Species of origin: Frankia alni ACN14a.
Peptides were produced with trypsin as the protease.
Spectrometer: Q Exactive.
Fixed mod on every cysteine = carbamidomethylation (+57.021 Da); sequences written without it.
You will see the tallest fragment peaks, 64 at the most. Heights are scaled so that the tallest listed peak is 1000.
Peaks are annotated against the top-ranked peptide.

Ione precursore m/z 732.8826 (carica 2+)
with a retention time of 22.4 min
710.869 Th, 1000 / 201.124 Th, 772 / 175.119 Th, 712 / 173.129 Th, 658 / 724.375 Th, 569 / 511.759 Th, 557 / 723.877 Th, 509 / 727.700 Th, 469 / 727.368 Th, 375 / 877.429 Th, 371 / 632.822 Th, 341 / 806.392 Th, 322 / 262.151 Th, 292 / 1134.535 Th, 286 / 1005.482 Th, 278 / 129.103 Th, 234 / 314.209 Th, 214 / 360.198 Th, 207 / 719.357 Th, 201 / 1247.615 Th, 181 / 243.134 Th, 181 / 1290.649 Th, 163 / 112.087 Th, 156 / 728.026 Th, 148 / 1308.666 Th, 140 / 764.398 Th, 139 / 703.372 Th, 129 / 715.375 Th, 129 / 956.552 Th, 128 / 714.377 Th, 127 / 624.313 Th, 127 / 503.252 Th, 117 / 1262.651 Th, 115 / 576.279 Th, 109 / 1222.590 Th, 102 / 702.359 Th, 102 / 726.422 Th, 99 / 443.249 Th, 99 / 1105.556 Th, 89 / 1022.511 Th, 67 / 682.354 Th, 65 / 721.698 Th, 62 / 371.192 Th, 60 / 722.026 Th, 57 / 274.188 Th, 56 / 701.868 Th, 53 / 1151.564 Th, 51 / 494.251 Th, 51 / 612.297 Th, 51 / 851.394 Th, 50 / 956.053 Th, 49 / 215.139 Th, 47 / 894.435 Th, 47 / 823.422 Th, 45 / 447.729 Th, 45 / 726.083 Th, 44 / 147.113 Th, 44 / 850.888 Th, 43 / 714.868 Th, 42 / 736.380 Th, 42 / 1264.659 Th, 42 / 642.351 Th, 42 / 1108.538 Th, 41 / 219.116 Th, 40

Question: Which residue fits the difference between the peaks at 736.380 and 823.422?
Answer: The spacing comes out at 87.042. That corresponds to serine (S), residue mass 87.032.

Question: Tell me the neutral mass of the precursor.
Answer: 1463.751 Da, which is the difference m/z − 1.00728 multiplied by 2.

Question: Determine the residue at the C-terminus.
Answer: Arginine (R).

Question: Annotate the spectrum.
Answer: {"175.12": "y1 +R", "360.20": "y3 +GQ", "736.38": "y6 +GYR", "823.42": "y7 +S", "447.73": "y8^2 +A", "1022.51": "y9 +Q", "511.76": "y9^2", "1151.56": "y10 +E", "576.28": "y10^2", "1264.66": "y11 +L", "632.82": "y11^2", "682.35": "y12^2 +V", "201.12": "b2 +TV", "314.21": "b3 +L", "443.25": "b4 +E", "642.35": "b6 +QA", "1105.56": "b10", "1290.65": "b12 +GQ", "719.36": "y6-NH3", "806.39": "y7-NH3", "877.43": "y8-NH3", "1005.48": "y9-NH3", "503.25": "y9-NH3^2", "1134.54": "y10-NH3", "1247.62": "y11-NH3", "624.31": "y11-NH3^2", "173.13": "a2", "1262.65": "a12", "723.88": "precursor-H2O^2", "724.38": "precursor-NH3^2", "215.14": "internal LE-CO", "243.13": "internal LE", "371.19": "internal LEQ", "112.09": "Imm-R-NH3"}

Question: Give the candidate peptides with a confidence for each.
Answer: TVLEQASGYRGQR [99%]

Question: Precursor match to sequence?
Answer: Theory gives m/z 732.8813; the error is then +1.7 ppm.

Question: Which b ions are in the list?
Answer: b2, b3, b4, b6, b10 and b12.